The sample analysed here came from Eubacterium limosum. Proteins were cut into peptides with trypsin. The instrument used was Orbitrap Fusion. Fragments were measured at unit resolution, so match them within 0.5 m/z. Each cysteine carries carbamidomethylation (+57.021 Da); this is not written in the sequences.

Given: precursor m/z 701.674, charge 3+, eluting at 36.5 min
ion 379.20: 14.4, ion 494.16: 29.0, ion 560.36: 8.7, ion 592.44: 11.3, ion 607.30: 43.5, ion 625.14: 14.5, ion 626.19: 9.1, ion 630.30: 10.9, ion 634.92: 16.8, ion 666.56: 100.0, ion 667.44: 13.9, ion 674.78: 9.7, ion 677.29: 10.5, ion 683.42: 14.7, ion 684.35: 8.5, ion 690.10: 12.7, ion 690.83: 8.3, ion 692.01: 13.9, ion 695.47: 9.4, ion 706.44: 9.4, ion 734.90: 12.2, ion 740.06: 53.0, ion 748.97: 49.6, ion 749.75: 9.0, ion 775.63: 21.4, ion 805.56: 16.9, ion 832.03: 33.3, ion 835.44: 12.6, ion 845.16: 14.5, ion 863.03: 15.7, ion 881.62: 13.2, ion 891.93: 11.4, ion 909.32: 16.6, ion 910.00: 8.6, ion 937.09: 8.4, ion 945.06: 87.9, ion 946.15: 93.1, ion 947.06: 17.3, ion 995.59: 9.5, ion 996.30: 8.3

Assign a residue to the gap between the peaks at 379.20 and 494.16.
The gap equals 114.96 and corresponds to aspartate (D), which has a residue mass of 115.03.

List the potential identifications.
{"ITAEDFKDYGQEVLDGFR": 0.99}

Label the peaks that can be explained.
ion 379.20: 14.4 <y3>, ion 494.16: 29.0 <y4>, ion 560.36: 8.7 <none>, ion 592.44: 11.3 <y10²⁺>, ion 607.30: 43.5 <y5>, ion 625.14: 14.5 <none>, ion 626.19: 9.1 <none>, ion 630.30: 10.9 <none>, ion 634.92: 16.8 <b11²⁺>, ion 666.56: 100.0 <none>, ion 667.44: 13.9 <none>, ion 674.78: 9.7 <none>, ion 677.29: 10.5 <b6>, ion 683.42: 14.7 <none>, ion 684.35: 8.5 <none>, ion 690.10: 12.7 <none>, ion 690.83: 8.3 <none>, ion 692.01: 13.9 <none>, ion 695.47: 9.4 <none>, ion 706.44: 9.4 <y6>, ion 734.90: 12.2 <none>, ion 740.06: 53.0 <b13-H2O²⁺>, ion 748.97: 49.6 <b13²⁺>, ion 749.75: 9.0 <none>, ion 775.63: 21.4 <none>, ion 805.56: 16.9 <b14²⁺>, ion 832.03: 33.3 <none>, ion 835.44: 12.6 <y7>, ion 845.16: 14.5 <y14²⁺>, ion 863.03: 15.7 <b15²⁺>, ion 881.62: 13.2 <none>, ion 891.93: 11.4 <none>, ion 909.32: 16.6 <y15²⁺>, ion 910.00: 8.6 <none>, ion 937.09: 8.4 <none>, ion 945.06: 87.9 <y16²⁺>, ion 946.15: 93.1 <none>, ion 947.06: 17.3 <none>, ion 995.59: 9.5 <y17²⁺>, ion 996.30: 8.3 <none>